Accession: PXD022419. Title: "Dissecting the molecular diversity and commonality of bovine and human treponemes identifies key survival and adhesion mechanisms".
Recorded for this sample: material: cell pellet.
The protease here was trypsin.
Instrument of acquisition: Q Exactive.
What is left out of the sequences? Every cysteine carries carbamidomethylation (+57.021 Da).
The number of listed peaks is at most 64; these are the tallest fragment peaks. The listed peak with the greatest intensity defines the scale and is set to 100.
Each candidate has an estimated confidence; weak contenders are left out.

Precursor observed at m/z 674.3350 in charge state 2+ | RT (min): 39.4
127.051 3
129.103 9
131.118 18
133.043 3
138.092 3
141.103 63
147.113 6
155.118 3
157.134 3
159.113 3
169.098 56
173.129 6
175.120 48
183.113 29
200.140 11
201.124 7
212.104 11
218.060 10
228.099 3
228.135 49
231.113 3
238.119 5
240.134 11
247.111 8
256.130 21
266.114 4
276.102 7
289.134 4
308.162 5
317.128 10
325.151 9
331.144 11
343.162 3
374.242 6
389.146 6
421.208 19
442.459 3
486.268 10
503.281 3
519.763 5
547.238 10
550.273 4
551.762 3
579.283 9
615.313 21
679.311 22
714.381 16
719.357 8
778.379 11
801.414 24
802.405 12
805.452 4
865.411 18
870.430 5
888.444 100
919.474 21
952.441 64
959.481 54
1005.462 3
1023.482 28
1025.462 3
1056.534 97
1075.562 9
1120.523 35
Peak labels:
m/z 175.12: y1 +R
m/z 550.27: y4 +M(ox)ID
m/z 679.31: y5 +E
m/z 778.38: y6 +V
m/z 865.41: y7 +S
m/z 952.44: y8 +S
m/z 1023.48: y9 +A
m/z 1120.52: y10 +P
m/z 228.14: b2 +IN
m/z 486.27: y4-CH4SO
m/z 615.31: y5-CH4SO
m/z 714.38: y6-CH4SO
m/z 801.41: y7-CH4SO
m/z 888.44: y8-CH4SO
m/z 959.48: y9-CH4SO
m/z 1005.46: y9-H2O
m/z 1056.53: y10-CH4SO
m/z 551.76: y10-H2O 2+
m/z 308.16: b3-NH3
m/z 200.14: a2
m/z 238.12: PAS-H2O internal
m/z 256.13: PAS internal
m/z 343.16: PASS internal
Candidates: {"INPASSVEM(ox)IDR": "99%"}
Modifications: oxidation on M9 | Monoisotopic mass: 1346.6500 Da | Intensity explained: 60% | Backbone bonds with an ion: 8 of 11 | Protein match: Ig-like domain-containing protein (TPHV1_120073, A0A0B7GQT3) | Precursor neutral mass: 1346.655 Da | Order not shown by the fragments: I1-N2, M9-D11
Probably mixed in: ICGVTVTDENLK [z=2] - y1 147.11, b3 331.14, y3 374.24, y4 503.28, y6 719.36, y8 919.47, y10 1075.56